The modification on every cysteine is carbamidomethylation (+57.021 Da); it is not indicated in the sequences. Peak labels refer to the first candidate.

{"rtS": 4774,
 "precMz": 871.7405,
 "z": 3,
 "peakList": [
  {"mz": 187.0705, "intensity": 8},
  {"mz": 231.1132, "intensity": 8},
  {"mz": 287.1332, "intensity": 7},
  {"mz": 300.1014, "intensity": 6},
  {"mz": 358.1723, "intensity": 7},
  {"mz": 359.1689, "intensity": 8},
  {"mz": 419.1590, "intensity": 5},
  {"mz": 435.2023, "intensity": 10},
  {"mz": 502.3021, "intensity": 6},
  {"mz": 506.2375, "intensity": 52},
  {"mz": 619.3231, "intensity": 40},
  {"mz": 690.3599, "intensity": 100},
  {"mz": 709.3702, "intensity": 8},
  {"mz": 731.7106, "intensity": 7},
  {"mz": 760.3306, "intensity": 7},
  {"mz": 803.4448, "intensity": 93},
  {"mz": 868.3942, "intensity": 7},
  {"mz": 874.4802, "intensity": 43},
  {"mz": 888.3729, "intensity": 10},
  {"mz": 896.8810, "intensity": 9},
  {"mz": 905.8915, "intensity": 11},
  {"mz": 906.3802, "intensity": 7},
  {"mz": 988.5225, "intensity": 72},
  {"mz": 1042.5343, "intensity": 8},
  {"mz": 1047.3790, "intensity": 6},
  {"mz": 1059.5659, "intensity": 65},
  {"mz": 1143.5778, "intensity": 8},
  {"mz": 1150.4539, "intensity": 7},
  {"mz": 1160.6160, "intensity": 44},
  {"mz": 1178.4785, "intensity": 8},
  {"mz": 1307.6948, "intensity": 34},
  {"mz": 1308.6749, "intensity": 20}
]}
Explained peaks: 690.3599 = y6; 803.4448 = y7; 988.5225 = y9; 1059.5659 = y10; 506.2375 = y4; 1160.6160 = y11; 874.4802 = y8; 619.3231 = y5; 905.8915 = b15^2+; 435.2023 = y3; 896.8810 = b15-H2O^2+; 1143.5778 = y11-NH3; 187.0705 = b2; 1178.4785 = b9; 709.3702 = y13-H2O^2+; 1042.5343 = y10-NH3; 287.1332 = y2-NH3; 358.1723 = int. K(+114.04)D; 1047.3790 = b8-H2O; 300.1014 = b3-H2O; 419.1590 = b4
Sequence: EGMTK(+114.04)DECLQFTANALALAMER
Estimated confidence: confident, 99%
Mods: a diglycine remnant of ubiquitin on K5
Precursor error: -1.4 ppm
Explained intensity: 84%
Bond coverage: 12 of 21
Species: Mus musculus
Precursor neutral mass: 2612.200 Da

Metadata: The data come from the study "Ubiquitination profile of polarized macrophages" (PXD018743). Species: Mus musculus. The sample: material: macrophages; treatment: vehicle (PBS); extract: K-ε-GG ubiquitin remnant peptide enrichment. Enzyme: trypsin. Instrument: Q Exactive (fragmentation by HCD).